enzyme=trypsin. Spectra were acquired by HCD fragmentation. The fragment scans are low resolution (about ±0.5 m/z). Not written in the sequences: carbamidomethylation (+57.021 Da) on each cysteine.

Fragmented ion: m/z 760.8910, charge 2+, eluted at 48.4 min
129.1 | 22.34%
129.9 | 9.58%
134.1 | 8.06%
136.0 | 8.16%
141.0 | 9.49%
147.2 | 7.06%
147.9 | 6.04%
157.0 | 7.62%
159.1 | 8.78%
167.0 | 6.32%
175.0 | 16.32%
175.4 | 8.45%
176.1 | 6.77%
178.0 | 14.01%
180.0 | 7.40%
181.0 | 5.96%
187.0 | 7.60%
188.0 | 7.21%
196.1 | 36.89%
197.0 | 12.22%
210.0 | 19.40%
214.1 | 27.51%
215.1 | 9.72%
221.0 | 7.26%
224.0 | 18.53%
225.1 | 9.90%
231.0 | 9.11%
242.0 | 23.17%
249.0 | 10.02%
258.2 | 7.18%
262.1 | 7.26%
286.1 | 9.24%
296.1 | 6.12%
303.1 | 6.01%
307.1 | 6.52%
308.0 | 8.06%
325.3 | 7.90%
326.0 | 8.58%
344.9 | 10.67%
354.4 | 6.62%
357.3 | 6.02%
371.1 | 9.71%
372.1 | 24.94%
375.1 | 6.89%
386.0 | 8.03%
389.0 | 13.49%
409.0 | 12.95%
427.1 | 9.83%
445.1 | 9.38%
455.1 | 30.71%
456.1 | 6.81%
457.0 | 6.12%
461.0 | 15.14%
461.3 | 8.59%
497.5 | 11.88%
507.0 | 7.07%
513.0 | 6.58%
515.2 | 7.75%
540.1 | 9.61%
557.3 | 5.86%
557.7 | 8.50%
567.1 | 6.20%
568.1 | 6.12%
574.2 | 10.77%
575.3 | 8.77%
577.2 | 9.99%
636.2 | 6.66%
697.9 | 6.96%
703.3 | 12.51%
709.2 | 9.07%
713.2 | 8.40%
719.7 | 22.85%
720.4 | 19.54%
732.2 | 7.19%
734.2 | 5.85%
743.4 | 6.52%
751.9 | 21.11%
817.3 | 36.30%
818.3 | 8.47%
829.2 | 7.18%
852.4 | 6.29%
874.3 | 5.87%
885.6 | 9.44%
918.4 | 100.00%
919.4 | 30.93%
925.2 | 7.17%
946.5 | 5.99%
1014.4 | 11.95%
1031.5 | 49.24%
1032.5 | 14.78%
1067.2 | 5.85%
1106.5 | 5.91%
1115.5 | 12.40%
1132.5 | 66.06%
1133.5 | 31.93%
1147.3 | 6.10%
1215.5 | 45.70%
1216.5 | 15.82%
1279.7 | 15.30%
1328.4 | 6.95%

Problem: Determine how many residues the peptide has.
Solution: Peptide length = 13 residues.

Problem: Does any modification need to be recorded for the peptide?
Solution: Yes, the peptide has oxidation on M3.

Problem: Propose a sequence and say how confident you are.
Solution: QLM(ox)TLTNELSQAR
Confidence: 99%
Competing matches: none

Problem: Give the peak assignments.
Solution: y1 175.0, y5 574.2, y6 703.3, y7 817.3, y8 918.4, y9 1031.5, y10 1132.5, y11 1279.7, b2 242.0, b3 389.0, y1-H2O 157.0, y5-NH3 557.3, y9-NH3 1014.4, y10-NH3 1115.5, b2-H2O 224.0, b3-H2O 371.1, b3-NH3 372.1, a2 214.1, precursor-H2O(2+) 751.9, y8+i 919.4, y9+i 1032.5, y10+i 1133.5

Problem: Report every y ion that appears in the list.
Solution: y1, y5, y6, y7, y8, y9, y10 and y11.

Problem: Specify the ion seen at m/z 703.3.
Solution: m/z 703.3 represents y6, namely the last 6 residues (ELSQAR), charge 1+.

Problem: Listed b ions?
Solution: b2 and b3.

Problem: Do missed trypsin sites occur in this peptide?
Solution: None were missed.